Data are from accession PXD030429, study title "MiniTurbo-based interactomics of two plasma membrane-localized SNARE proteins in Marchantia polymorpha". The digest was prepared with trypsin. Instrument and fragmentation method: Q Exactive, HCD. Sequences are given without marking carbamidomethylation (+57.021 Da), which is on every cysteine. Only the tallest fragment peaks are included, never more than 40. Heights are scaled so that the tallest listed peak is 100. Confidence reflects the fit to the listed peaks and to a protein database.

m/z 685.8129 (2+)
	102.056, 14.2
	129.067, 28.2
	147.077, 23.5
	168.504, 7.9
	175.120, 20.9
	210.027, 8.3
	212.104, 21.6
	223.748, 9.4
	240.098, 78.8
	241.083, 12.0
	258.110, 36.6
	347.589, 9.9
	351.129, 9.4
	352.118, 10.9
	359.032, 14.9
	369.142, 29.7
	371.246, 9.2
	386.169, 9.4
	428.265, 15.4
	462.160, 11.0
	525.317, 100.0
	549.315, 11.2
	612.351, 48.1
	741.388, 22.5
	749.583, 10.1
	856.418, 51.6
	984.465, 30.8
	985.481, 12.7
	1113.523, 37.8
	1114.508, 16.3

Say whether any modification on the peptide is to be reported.
No, none.

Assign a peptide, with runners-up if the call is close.
EQEQDESPGPVR
Est. probability: 0.99
Lower-ranked matches: none

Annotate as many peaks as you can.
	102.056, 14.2 a1
	129.067, 28.2 ?
	147.077, 23.5 ?
	168.504, 7.9 ?
	175.120, 20.9 y1
	210.027, 8.3 ?
	212.104, 21.6 ?
	223.748, 9.4 ?
	240.098, 78.8 b2-H2O
	241.083, 12.0 b2-NH3
	258.110, 36.6 b2
	347.589, 9.9 ?
	351.129, 9.4 ?
	352.118, 10.9 ?
	359.032, 14.9 ?
	369.142, 29.7 b3-H2O
	371.246, 9.2 y3
	386.169, 9.4 int(QEQ)
	428.265, 15.4 y4
	462.160, 11.0 ?
	525.317, 100.0 y5
	549.315, 11.2 ?
	612.351, 48.1 y6
	741.388, 22.5 y7
	749.583, 10.1 ?
	856.418, 51.6 y8
	984.465, 30.8 ?
	985.481, 12.7 ?
	1113.523, 37.8 y10
	1114.508, 16.3 ?

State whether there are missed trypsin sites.
None.

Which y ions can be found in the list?
y1, y3, y4, y5, y6, y7, y8 and y10.